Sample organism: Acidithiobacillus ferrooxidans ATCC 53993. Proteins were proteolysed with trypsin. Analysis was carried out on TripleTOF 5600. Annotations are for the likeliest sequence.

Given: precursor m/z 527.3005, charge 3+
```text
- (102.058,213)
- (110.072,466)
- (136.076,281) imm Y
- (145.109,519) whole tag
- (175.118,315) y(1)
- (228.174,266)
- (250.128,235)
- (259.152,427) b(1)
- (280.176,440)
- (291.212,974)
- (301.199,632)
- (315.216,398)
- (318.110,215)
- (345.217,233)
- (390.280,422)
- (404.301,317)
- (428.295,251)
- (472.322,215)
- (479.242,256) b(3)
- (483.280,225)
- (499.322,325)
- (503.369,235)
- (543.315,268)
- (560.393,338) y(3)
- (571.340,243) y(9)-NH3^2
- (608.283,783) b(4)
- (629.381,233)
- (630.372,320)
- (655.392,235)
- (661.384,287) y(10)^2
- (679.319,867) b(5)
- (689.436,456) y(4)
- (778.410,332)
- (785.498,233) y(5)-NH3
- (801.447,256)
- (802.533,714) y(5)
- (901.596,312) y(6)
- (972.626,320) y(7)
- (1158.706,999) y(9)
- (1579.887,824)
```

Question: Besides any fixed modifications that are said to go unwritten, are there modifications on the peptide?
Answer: Yes, an iTRAQ 4-plex tag on the N-terminus and an iTRAQ 4-plex tag on K10.

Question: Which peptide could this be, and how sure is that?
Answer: (+144.10)-NYGEAVIELK(+144.10)R
Posterior probability: 0.99

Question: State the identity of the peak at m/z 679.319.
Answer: m/z: 679.319 | Ion: b(5) | Description: the first 5 residues (NYGEA), charge 1+

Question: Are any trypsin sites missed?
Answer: Count: 1. Location: after K10.

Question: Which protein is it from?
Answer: Type IV pilus biogenesis/stability protein PilW (DN052_16110, A0A2W1JZN7), residues 145 to 155.

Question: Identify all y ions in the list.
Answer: y1, y3, y4, y5, y6, y7, y9 and y10.